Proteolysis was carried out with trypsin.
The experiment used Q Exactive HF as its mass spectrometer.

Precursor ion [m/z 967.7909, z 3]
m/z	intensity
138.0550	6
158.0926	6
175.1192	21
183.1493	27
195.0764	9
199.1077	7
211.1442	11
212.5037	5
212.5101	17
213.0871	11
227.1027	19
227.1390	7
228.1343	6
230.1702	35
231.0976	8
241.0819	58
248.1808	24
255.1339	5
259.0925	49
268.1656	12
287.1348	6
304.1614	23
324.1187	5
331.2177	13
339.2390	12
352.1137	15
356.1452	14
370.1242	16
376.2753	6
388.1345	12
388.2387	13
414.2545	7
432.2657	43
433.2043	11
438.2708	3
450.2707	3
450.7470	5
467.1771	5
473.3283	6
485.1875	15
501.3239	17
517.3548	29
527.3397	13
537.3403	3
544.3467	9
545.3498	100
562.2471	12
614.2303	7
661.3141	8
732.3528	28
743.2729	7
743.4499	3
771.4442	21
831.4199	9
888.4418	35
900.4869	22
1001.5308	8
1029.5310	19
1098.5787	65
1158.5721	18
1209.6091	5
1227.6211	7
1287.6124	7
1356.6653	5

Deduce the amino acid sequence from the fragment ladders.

Precursor at m/z 967.7909 and 3+, hence neutral mass 2900.351 Da.

The y-ion series, read from the C-terminus, with a start of 19.018 (water plus a proton):
y1 175.1192: +156.1014 = R
y2 304.1614: +129.0422 = E
y3 433.2043: +129.0429 = E
y4 562.2471: +129.0428 = E
y5 661.3141: +99.0670 = V
y6 732.3528: +71.0387 = A
y7 831.4199: +99.0671 = V
y8 888.4418: +57.0219 = G
y9 1001.5308: +113.0890 = L/I
y10 1098.5787: +97.0479 = P
y11 1227.6211: +129.0424 = E
y12 1356.6653: +129.0442 = E
From the end of the y ladder to the whole peptide (MH+): 1544.69 = unidentified residues

b series (read from the N-terminus; start 1.007, a proton):
b1 331.2177: +330.2104 = T with the terminal +229.16
b2 432.2657: +101.0480 = T
b3 545.3498: +113.0841 = L/I
b5 771.4442: +226.0944 = a gap that could be E + P
b6 900.4869: +129.0427 = E
b7 1029.5310: +129.0441 = E
b8 1158.5721: +129.0411 = E
b9 1287.6124: +129.0403 = E

Between the cleavages of b 1287.6124 and y 1356.6653, by the precursor mass: 258.09 = tentatively E + E

Reading, N- to C-terminus: [+229.1629]-TTL[226.0944 Da]EEEE[258.09 Da]EEPLGVAVEEER (unresolved stretches are given as masses). L is written for L/I.

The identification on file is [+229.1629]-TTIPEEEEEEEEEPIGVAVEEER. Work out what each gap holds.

PE accounts for the 226.0944 gap (calc. 226.095).
EE accounts for the 258.09 gap (calc. 258.085).
Whole peptide: calculated 2900.350 Da, measured 2900.351.

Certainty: 0.99
Ion assignments: 158.0926 y1-NH3, 175.1192 y1, 183.1493 internal IP-CO, 199.1077 internal PE-CO, 211.1442 internal IP, 227.1027 internal PE, 228.1343 internal GVA, 230.1702 tag ion, 231.0976 internal EE-CO, 241.0819 internal EE-H2O, 259.0925 internal EE, 268.1656 internal PIG, 287.1348 y2-NH3, 304.1614 y2, 331.2177 b1, 356.1452 internal PEE, 370.1242 internal EEE-H2O, 388.1345 internal EEE, 414.2545 b2-H2O, 432.2657 b2, 433.2043 y3, 438.2708 internal PIGVA, 485.1875 internal PEEE, 517.3548 a3, 527.3397 b3-H2O, 537.3403 internal PIGVAV, 545.3498 b3, 562.2471 y4, 614.2303 internal PEEEE, 661.3141 y5, 732.3528 y6, 743.2729 internal PEEEEE, 743.4499 a5, 771.4442 b5, 831.4199 y7, 888.4418 y8, 900.4869 b6, 1001.5308 y9, 1029.5310 b7, 1098.5787 y10, 1158.5721 b8, 1209.6091 y11-H2O, 1227.6211 y11, 1287.6124 b9, 1356.6653 y12